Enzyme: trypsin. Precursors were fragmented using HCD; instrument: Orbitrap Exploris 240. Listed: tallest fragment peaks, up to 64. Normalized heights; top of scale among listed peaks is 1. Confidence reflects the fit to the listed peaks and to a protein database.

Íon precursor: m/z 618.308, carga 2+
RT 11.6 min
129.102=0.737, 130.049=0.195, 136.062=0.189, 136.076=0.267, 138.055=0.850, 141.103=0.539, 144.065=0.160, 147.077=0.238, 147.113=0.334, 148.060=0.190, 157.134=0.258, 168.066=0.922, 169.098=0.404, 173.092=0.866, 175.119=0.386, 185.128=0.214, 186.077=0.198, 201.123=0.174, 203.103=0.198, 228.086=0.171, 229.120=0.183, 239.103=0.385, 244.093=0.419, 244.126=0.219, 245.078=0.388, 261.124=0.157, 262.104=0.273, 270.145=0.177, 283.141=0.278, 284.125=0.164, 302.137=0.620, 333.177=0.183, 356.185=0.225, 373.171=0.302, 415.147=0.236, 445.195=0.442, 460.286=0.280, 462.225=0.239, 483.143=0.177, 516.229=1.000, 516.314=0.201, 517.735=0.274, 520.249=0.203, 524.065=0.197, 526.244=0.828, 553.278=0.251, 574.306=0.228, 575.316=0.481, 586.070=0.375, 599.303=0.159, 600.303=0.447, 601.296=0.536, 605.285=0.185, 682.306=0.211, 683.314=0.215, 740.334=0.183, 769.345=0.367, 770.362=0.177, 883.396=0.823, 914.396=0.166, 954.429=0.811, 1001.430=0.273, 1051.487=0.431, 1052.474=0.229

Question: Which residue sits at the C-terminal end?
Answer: R, that is, arginine.

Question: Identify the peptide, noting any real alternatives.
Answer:
#1 IAPANSEYSQR, 99%

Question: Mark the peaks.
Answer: y1 +R at 175.12, y4 +YSQ at 553.28, y5 +E at 682.31, y6 +S at 769.35, y7 +N at 883.40, y8 +A at 954.43, y9 +P at 1051.49, y9 2+ at 526.24, b2 +IA at 185.13, y9-NH3 2+ at 517.74, a2 at 157.13, int PAN at 283.14, immonium Y at 136.08

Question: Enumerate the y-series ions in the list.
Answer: y1, y4, y5, y6, y7, y8 and y9.

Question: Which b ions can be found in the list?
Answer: b2.

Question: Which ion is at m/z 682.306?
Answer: The signal at m/z 682.306 is annotated y5: the last 5 residues (EYSQR), charge 1+.

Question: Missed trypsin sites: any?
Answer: No.